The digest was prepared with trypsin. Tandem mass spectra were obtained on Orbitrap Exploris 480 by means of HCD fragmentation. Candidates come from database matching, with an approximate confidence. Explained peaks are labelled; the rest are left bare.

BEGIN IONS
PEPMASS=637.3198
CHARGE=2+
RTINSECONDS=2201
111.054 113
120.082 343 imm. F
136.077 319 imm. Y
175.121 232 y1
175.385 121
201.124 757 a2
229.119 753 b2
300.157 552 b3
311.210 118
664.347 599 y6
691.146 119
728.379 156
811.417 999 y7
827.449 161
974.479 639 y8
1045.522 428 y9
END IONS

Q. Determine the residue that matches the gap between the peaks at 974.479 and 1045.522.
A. The spacing of 71.043 matches alanine (A), whose residue mass is 71.037.

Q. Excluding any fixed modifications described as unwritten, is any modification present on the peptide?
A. Negative.

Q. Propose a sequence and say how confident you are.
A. DLAYFGEFGVR - confident